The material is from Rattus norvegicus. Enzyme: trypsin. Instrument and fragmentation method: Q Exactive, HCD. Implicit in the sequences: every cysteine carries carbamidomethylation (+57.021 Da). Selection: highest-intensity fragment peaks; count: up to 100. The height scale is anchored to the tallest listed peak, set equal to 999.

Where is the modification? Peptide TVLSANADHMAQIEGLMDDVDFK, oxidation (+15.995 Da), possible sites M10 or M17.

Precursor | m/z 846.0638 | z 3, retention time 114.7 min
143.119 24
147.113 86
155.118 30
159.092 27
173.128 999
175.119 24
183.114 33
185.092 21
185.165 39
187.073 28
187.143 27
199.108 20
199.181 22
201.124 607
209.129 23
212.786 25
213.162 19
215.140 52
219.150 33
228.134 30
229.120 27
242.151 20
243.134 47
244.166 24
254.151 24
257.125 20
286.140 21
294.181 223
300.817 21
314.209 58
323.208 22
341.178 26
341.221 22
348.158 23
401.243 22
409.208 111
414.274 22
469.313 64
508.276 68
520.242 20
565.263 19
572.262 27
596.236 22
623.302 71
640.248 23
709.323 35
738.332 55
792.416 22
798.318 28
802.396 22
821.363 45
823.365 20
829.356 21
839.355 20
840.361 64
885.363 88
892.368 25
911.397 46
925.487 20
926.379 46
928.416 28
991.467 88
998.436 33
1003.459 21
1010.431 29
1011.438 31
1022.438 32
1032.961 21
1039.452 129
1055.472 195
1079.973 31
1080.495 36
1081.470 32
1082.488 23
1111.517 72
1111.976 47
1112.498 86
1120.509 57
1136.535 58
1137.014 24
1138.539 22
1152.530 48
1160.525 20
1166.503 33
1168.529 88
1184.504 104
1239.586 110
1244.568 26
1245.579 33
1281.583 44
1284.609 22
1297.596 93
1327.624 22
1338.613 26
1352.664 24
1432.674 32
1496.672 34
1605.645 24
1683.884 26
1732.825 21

The modified site is M17, giving TVLSANADHMAQIEGLM(ox)DDVDFK. Agreement with y10 at 1184.504, b12 at 1239.586 and y11 at 1297.596 is found for M17 but not for M10.

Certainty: 99%
Ions assigned: 147.113 y1, 173.128 a2, 183.114 b2-H2O, 185.165 VL-CO internal, 187.073 AD internal, 201.124 b2, 213.162 VL internal, 215.140 IE-CO internal, 242.151 QI internal, 243.134 IE internal, 257.125 ANA internal, 294.181 y2, 314.209 b3, 401.243 b4, 409.208 y3, 508.276 y4, 623.302 y5, 738.332 y6, 821.363 y7-CH4SO, 885.363 y7, 991.467 y9-CH4SO, 998.436 y8, 1032.961 y18++, 1055.472 y9, 1111.517 b11, 1111.976 y20++, 1120.509 y10-CH4SO, 1136.535 y21-CH4SO++, 1166.503 y10-H2O, 1168.529 y21++, 1184.504 y10, 1239.586 b12, 1297.596 y11, 1352.664 b13